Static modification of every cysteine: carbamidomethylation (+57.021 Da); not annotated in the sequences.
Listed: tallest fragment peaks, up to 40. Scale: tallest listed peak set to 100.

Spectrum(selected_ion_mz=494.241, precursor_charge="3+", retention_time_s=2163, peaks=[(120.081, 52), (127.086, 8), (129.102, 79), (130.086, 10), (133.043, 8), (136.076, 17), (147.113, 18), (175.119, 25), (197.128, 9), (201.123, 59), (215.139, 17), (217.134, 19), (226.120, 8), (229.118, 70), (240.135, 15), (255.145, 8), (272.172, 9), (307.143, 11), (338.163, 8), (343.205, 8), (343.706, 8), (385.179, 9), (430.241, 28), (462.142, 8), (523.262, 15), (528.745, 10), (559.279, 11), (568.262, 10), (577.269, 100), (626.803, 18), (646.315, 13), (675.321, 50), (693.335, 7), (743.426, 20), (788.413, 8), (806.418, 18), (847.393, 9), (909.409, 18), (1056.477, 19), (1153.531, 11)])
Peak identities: 147.113 y1 +K | 307.143 y2 +C | 693.335 y5 +RTE | 909.409 y7 +TD | 1056.477 y8 +F | 528.745 y8++ | 1153.531 y9 +P | 577.269 y9++ | 385.179 y9+++ | 626.803 y10++ +V | 229.118 b2 +VE | 129.102 y1-H2O | 130.086 y1-NH3 | 675.321 y5-H2O | 338.163 y5-H2O++ | 568.262 y9-H2O++ | 201.123 a2 | 197.128 internal VP | 120.081 imm. F | 133.043 imm. C(cam)
Best candidate: VEVPFTDRTECK
Assignment confidence: almost certain
Theoretical neutral mass: 1479.7028 Da
Share of listed intensity explained: 68%
Cleavages seen: 7 of 11
Precursor neutral mass: 1479.701 Da
Order not shown by the fragments: V1-E2, T6-D7, R8-E10

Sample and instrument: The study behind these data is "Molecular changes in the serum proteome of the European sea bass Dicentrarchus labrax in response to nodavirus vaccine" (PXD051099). Organism(s): Dicentrarchus labrax. Conditions of this sample: material: blood serum. enzyme=trypsin. Tandem mass spectra were obtained on Orbitrap Exploris 480.